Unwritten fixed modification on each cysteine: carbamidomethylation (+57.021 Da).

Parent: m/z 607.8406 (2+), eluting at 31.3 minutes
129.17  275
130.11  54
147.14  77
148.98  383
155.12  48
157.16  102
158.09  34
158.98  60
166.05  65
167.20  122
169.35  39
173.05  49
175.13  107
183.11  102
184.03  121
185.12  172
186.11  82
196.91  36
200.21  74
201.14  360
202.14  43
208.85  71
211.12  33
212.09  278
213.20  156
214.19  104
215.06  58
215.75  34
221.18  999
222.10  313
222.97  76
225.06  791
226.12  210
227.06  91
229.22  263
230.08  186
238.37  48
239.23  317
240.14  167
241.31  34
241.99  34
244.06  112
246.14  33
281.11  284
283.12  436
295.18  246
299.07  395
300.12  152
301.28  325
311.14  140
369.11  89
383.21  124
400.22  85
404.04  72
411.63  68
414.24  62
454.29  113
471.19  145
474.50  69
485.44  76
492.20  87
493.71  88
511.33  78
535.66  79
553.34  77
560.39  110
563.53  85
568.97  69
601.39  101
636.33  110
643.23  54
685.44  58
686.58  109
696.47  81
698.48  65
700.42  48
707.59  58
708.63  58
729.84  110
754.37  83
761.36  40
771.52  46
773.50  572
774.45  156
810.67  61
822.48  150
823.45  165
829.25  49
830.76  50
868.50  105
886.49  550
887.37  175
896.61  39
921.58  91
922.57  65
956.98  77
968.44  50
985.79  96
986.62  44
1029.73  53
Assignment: AGTVLSSQAVGPK 0.99
Mods: none | Elemental formula: C52H91N15O18 | Precursor error: -0.0 ppm | Matched intensity: 21% | Cleavages seen: 7 of 12 | Precursor neutral mass: 1213.667 Da
Peak annotations:
ion	m/z
y8+	773.50
y9+	886.49
y3+	301.28
b3-H2O+	212.09
b2+	129.17
y9+ isotope	887.37
y8+ isotope	774.45
y5-NH3+	454.29
y7+	686.58
y4+	400.22
b6-H2O+	511.33
y1+	147.14
a5+	414.24
b10-H2O+	896.61

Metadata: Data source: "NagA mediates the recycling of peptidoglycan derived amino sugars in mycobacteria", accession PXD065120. Sample from Mycolicibacterium smegmatis. Recorded for this sample: material: whole cells; medium: Middlebrook 7H9; time: mid-exponential phase (OD600 0.8); genotype: wild type. Cleaved with trypsin. Instrument used: Orbitrap Fusion. Fragment masses are of low resolution, good to about 0.5 m/z.